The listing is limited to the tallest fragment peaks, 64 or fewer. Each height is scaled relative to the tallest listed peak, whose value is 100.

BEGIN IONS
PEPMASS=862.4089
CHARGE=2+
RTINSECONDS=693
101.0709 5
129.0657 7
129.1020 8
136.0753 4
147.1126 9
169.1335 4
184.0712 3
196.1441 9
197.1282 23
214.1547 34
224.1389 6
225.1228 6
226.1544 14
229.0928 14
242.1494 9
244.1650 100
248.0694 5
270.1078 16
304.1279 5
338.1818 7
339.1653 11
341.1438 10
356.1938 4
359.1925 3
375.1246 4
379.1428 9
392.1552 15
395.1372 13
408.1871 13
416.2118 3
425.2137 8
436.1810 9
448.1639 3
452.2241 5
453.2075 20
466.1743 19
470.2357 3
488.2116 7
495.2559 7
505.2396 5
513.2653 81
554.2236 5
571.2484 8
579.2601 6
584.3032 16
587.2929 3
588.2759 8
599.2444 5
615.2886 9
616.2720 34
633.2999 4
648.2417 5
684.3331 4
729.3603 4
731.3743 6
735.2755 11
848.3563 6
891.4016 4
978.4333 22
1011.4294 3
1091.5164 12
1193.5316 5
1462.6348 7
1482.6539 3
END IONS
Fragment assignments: 147.1126 y1 +K, 244.1650 y2 +P, 359.1925 y3 +D, 416.2118 y4 +G, 513.2653 y5 +P, 584.3032 y6 +A, 731.3743 y7 +F, 891.4016 y8 +C[Carbamidomethyl], 978.4333 y9 +S, 1091.5164 y10 +I, 1482.6539 y13 +NNY, 242.1494 b2 +QI, 356.1938 b3 +N, 470.2357 b4 +N, 633.2999 b5 +Y, 129.1020 y1-H2O, 226.1544 y2-H2O, 495.2559 y5-H2O, 224.1389 b2-H2O, 225.1228 b2-NH3, 338.1818 b3-H2O, 339.1653 b3-NH3, 452.2241 b4-H2O, 453.2075 b4-NH3, 615.2886 b5-H2O, 616.2720 b5-NH3, 729.3603 b6-NH3, 1193.5316 b10-H2O, 1462.6348 b13-H2O, 101.0709 a1, 214.1547 a2, 229.0928 int(NN), 248.0694 int(SC[Carbamidomethyl]), 270.1078 int(PGD), 341.1438 int(APGD), 379.1428 int(C[Carbamidomethyl]FA), 392.1552 int(NNY), 395.1372 int(SC[Carbamidomethyl]F), 466.1743 int(SC[Carbamidomethyl]FA), 505.2396 int(INNY), 136.0753 imm Y
Interpretation: QINNYISC[Carbamidomethyl]FAPGDPK
Reliability: confident
Modifications: carbamidomethylation on C8; Elemental formula: C76H114N20O24S; Precursor mass error: -0.2 ppm; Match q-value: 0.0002

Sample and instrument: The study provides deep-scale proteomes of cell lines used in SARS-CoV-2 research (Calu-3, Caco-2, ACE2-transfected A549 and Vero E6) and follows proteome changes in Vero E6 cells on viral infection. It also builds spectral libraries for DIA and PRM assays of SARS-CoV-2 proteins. Proteolysis was carried out with trypsin. The peptides were measured on Orbitrap Fusion Lumos.